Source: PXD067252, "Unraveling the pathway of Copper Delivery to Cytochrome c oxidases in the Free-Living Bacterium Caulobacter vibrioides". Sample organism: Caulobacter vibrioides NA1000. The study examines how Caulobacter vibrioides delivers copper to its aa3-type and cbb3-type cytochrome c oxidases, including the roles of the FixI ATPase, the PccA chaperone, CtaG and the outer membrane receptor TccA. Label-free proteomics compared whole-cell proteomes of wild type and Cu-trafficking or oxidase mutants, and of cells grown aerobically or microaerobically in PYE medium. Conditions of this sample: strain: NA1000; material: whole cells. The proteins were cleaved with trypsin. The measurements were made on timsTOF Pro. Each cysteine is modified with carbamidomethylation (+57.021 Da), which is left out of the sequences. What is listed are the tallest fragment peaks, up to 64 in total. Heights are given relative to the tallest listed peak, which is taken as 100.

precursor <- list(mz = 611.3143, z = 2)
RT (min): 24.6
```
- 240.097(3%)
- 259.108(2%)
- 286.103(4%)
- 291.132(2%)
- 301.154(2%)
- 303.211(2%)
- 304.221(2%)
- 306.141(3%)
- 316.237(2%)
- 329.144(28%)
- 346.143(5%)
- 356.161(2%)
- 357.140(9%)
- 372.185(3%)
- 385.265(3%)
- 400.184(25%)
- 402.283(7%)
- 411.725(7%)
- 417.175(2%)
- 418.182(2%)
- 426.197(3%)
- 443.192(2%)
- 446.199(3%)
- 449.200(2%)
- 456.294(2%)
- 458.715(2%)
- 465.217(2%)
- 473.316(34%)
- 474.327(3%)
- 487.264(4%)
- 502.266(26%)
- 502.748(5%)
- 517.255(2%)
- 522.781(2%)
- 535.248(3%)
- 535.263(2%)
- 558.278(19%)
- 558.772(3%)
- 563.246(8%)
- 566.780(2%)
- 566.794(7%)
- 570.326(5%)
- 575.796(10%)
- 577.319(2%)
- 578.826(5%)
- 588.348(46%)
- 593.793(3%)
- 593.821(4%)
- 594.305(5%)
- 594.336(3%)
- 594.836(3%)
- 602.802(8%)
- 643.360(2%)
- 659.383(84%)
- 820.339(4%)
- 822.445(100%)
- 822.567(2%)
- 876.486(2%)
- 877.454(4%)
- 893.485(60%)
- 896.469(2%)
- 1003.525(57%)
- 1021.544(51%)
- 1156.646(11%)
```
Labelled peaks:
- y(2), 303.211
- y(3), 402.283
- y(4), 473.316
- y(5), 588.348
- y(6), 659.383
- y(7), 822.445
- y(7)++, 411.725
- y(8), 893.485
- y(9), 1021.544
- y(10)++, 575.796
- b(3), 329.144
- b(4), 400.184
- b(5), 563.246
- b(8), 820.339
- y(4)-NH3, 456.294
- y(5)-H2O, 570.326
- y(9)-H2O, 1003.525
- y(9)-H2O++, 502.266
- y(10)-H2O++, 566.794
- a(3), 301.154
- a(4), 372.185
- a(5), 535.248
- parent-NH3++, 602.802
Candidate sequences:
#1 AEQAYADAVKR (high, 99%)
Molecular formula: C52H84N16O18
Theoretical neutral mass: 1220.6149 Da
Precursor error: -0.7 ppm
Share of listed intensity explained: 80%
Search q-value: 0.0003
Protein match: 4-hydroxyphenylpyruvate dioxygenase (CCNA_02616, A0A0H3CB33)
Residues: 89-99
Organism: Caulobacter vibrioides
Termini: one end was not made by the enzyme